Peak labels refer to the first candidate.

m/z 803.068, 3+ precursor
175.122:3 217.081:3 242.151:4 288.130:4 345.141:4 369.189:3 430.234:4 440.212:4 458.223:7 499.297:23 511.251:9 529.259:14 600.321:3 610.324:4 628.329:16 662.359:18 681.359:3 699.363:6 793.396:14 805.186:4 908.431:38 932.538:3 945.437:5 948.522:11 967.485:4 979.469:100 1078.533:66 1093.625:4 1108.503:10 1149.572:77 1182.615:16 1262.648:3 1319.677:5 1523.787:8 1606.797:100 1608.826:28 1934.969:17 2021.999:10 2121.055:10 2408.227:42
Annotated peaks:
  175.122 y_1 +R
  681.359 y_5
  1182.615 y_9
  967.485 y_16++
  288.130 b_2 +WT
  369.189 b_3-H2O
Suggested sequence: WTVSPENAPDKPQYLELTYR
Match confidence: 0.90
Elemental formula: C110H163N27O34
Theoretical neutral mass: 2406.1856 Da
Intensity explained: 5%
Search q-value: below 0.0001
Source protein: Argininosuccinate synthase (argG, C3KBZ2)
Protein's organism: Pseudomonas fluorescens
Precursor neutral mass: 2406.182 Da
Order not fixed by the main ion series: W1-T2, V3-S4, P5-K11, P12-L15, E16-Y19
Likely also present: SEAGLAVADMYPNLR/2 at m/z 803.90, with b_2 217.081, b_4 345.141, b_5 458.223, y_4 499.297, b_6 529.259, b_7 628.329, y_5 662.359, b_8 699.363, y_7 908.431, b_10 945.437, y_8 979.469, y_9 1078.533, b_11 1108.503, y_10 1149.572, y_11 1262.648, y_12 1319.677

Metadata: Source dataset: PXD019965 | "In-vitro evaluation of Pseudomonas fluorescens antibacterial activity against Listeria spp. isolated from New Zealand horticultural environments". The biological source of the sample is Pseudomonas fluorescens. Pseudomonas fluorescens isolates from an apple packhouse that inhibit Listeria on solid media were profiled by whole-cell lysate proteomics to compare secretion system proteins, especially the type VI secretion system, among strains. Four strains were analysed. Recorded for this sample: material: cells; medium: BHI broth; time: 24 h growth; extract: whole-cell lysate, tryptic digest. Digestion: trypsin. Spectra were acquired on TripleTOF 6600.